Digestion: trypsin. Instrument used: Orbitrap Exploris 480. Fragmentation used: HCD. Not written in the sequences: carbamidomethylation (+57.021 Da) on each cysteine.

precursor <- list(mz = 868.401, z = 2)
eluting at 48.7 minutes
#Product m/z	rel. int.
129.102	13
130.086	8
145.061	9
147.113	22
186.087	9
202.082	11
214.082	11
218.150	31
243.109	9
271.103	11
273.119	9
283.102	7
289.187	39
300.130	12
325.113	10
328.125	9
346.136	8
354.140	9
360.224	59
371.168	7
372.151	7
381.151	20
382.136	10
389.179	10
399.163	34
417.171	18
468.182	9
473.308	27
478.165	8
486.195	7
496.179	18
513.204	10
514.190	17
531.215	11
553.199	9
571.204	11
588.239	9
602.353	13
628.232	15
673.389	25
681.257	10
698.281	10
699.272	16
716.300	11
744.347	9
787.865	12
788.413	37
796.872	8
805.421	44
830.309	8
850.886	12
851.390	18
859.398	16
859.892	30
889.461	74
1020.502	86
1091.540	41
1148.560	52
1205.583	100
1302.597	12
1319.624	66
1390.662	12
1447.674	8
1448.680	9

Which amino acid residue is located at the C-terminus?
K (lysine).

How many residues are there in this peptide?
Residue count: 20.

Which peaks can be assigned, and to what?
147.113 → y1+ +K
218.150 → y2+ +A
289.187 → y3+ +A
360.224 → y4+ +A
473.308 → y5+ +I
602.353 → y6+ +E
673.389 → y7+ +A
788.413 → y8+ +D
889.461 → y9+ +T
1020.502 → y10+ +M
1091.540 → y11+ +A
1148.560 → y12+ +G
1205.583 → y13+ +G
1319.624 → y14+ +N
1390.662 → y15+ +A
1447.674 → y16+ +G
145.061 → b2+ +GS
346.136 → b5+ +SGG
417.171 → b6+ +A
531.215 → b7+ +N
588.239 → b8+ +G
716.300 → b10+ +GA
129.102 → y1-H2O+
130.086 → y1-NH3+
1302.597 → y14-NH3+
744.347 → y17-NH3++
787.865 → y18-NH3++
214.082 → b3-H2O+
271.103 → b4-H2O+
328.125 → b5-H2O+
399.163 → b6-H2O+
513.204 → b7-H2O+
514.190 → b7-NH3+
571.204 → b8-NH3+
628.232 → b9-NH3+
698.281 → b10-H2O+
699.272 → b10-NH3+
830.309 → b11-NH3+
389.179 → a6+
859.398 → parent-H2O++
859.892 → parent-NH3++
186.087 → internal AN
202.082 → internal SGG
243.109 → internal GAN
273.119 → internal SGGA
300.130 → internal GGAN
1448.680 → y16+ 13C

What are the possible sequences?
GSSGGANGGAMTDAEIAAAK
Conf.: 0.99

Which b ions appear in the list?
b2, b5, b6, b7, b8 and b10.

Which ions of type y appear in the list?
y1, y2, y3, y4, y5, y6, y7, y8, y9, y10, y11, y12, y13, y14, y15 and y16.